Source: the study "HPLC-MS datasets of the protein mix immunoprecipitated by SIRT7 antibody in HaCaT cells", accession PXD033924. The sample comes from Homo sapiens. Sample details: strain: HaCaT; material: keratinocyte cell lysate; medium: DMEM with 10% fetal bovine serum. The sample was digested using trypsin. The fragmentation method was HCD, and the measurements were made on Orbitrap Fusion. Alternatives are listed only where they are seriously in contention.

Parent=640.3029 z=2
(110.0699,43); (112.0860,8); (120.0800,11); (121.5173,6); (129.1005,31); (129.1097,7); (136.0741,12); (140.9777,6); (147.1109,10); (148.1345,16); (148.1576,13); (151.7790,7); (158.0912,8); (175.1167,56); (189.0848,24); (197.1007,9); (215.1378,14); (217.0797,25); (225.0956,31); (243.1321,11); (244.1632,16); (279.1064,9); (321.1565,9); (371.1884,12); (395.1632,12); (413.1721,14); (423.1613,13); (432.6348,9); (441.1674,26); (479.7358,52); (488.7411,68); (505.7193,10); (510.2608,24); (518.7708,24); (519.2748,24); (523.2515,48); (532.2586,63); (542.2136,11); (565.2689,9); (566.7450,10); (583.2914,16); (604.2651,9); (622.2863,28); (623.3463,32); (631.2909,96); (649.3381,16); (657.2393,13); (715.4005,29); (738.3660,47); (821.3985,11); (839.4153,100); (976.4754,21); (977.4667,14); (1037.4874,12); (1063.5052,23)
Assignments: 175.1167: y1; 510.2608: y4; 623.3463: y5; 738.3660: y6; 839.4153: y7; 976.4754: y8; 488.7411: y8^2; 1063.5052: y9; 532.2586: y9^2; 217.0797: b2; 441.1674: b4; 542.2136: b5; 657.2393: b6; 158.0912: y1-17; 821.3985: y7-18; 479.7358: y8-18^2; 523.2515: y9-18^2; 423.1613: b4-18; 189.0848: a2; 413.1721: a4; 631.2909: parent-18^2; 197.1007: internal SH-28; 215.1378: internal LT; 225.0956: internal SH; 110.0699: imm. H; 112.0860: imm. R-17; 120.0800: imm. F
Possible identities:
1. SESHTDLTFSR, 0.90
Mods: none
Matched intensity: 70%
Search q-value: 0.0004
Protein match: NF-kappa-B-repressing factor (NKRF, O15226)
Location: 616-626
Residues the ladder does not order: S1-E2, T8-S10